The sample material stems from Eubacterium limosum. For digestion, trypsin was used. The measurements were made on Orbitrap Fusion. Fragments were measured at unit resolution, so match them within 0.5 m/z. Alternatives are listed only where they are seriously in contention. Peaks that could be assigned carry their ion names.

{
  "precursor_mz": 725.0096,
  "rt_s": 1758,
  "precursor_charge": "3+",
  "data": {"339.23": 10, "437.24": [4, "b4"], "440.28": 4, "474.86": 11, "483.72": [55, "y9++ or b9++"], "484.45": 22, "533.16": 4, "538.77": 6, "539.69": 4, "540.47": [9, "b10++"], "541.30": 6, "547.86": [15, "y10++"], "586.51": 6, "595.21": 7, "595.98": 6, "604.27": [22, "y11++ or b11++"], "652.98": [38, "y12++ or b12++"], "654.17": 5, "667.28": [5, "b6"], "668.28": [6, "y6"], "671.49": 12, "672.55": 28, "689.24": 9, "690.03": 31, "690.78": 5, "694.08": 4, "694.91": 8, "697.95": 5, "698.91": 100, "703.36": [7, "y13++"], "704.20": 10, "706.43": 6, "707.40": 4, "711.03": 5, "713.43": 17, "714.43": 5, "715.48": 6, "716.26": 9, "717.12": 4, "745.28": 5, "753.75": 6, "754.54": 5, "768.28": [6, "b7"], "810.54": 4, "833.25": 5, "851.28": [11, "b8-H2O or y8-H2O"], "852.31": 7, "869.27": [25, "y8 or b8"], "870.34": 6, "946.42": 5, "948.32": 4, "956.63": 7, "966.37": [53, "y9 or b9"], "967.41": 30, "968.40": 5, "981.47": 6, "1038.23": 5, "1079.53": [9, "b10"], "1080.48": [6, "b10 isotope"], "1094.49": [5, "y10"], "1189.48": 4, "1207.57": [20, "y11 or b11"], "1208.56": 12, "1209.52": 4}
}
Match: TGMFTETTPIQPNSPYSSSK (probable)
Elemental formula: C94H145N23O34S; Precursor error: +1.1 ppm; Share of listed intensity explained: 38%; Cleavages seen: 5 of 19